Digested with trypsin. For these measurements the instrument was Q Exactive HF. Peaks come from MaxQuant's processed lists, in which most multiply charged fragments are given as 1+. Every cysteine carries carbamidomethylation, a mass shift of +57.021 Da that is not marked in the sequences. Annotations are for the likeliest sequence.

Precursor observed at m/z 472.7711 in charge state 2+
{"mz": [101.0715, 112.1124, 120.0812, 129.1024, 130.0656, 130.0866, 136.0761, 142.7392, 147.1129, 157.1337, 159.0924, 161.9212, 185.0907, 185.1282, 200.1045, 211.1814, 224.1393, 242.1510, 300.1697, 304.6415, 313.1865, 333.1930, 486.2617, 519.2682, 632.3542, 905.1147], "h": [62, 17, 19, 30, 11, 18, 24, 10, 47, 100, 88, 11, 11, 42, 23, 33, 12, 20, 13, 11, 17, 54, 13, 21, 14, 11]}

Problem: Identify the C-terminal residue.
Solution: Lysine (K)

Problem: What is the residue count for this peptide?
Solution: 7 residues.

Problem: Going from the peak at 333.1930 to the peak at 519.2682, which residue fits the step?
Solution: A difference of 186.0752 is observed; it matches tryptophan (W), residue mass 186.0793.

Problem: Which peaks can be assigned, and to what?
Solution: 101.0715: imm(Q); 129.1024: y1-H2O; 130.0866: y1-NH3; 147.1129: y1; 157.1337: a2; 159.0924: imm(W); 185.1282: b2; 200.1045: internal AQ; 242.1510: internal QL; 300.1697: internal LW; 313.1865: b3; 333.1930: y2; 519.2682: y3; 632.3542: y4

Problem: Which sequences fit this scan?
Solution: LAQLWWK - 99%

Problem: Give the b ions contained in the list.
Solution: b2 and b3.